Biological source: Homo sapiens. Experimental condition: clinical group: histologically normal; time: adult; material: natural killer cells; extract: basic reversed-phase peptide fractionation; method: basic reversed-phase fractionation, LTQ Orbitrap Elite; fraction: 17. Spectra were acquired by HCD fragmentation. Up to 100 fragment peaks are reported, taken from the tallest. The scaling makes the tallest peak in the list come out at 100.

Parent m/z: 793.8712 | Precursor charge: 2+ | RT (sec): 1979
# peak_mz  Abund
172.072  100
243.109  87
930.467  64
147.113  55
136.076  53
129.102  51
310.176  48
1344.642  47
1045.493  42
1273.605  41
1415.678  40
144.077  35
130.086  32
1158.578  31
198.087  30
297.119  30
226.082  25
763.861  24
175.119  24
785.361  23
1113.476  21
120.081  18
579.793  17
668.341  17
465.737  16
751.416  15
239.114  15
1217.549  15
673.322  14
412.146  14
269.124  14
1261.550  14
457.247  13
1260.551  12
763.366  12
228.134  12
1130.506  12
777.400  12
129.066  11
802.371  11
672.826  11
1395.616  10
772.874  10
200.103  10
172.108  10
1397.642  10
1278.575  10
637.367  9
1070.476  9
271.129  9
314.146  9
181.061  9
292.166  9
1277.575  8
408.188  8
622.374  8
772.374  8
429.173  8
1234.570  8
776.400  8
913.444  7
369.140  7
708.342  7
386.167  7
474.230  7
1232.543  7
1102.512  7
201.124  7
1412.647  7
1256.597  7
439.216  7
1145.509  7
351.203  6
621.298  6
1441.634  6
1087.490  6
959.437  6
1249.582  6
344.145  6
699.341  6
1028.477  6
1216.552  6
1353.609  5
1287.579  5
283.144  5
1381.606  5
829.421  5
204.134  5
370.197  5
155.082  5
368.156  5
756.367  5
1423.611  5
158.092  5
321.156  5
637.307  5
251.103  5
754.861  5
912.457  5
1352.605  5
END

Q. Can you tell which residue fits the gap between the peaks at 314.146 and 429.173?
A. The match is aspartate (D): gap 115.027, residue mass 115.027.

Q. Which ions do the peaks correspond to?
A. y1+ +K (147.113), y2+ +Y (310.176), y3+ +F (457.247), y5+ +SE (673.322), y6+ +R (829.421), y7+ +T (930.467), y7++ (465.737), y8+ +D (1045.493), y9+ +I (1158.578), y9++ (579.793), y10+ +D (1273.605), y10++ (637.307), y11+ +A (1344.642), y11++ (672.826), y12+ +A (1415.678), y12++ (708.342), b1+ +[+43.0058]-Q (172.072), b2+ +A (243.109), b3+ +A (314.146), b4+ +D (429.173), b10+ (1130.506), b11+ +F (1277.575), y1-H2O+ (129.102), y1-NH3+ (130.086), y2-H2O+ (292.166), y7-H2O+ (912.457), y7-NH3+ (913.444), y8-NH3+ (1028.477), y12-H2O++ (699.341), b2-NH3+ (226.082), b3-NH3+ (297.119), b4-NH3+ (412.146), b10-NH3+ (1113.476), b11-NH3+ (1260.551), b12-NH3+ (1423.611), a1+ (144.077), a10+ (1102.512), a11+ (1249.582), parent-NH3++ (785.361), int. DID (344.145), int. TRSE (474.230), imm. F (120.081), imm. Y (136.076), b11-NH3+ isotope (1261.550), b11+ isotope (1278.575)

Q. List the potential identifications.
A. [+43.0058]-QAADIDTRSEFYK (firm)